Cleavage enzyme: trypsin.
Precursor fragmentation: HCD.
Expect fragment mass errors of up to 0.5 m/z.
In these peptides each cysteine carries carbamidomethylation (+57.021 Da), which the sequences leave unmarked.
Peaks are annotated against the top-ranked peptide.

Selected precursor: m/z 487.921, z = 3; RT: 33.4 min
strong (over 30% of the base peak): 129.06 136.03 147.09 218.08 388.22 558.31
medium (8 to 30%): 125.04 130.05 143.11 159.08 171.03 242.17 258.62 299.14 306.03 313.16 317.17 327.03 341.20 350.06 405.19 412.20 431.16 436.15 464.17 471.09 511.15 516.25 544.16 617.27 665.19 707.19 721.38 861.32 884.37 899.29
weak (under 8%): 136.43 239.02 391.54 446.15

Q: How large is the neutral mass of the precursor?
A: 1460.741 Da; that is (m/z − 1.00728) times 3.

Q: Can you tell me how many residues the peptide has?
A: Its length is 13 residues.

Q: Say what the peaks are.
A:
129.06	y1-H2O
136.03	imm(Y)
147.09	y1
159.08	y3 2+
218.08	y2
299.14	y3-H2O
317.17	y3
341.20	y9 3+
388.22	y4
511.15	y9 2+
558.31	y6
721.38	y7
884.37	y8

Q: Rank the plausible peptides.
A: NPQTHYYAVAVAK
Match confidence: 0.99

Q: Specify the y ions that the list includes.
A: y1, y2, y3, y4, y6, y7, y8 and y9.

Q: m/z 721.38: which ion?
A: m/z 721.38: y7, the last 7 residues (YAVAVAK), charge 1+.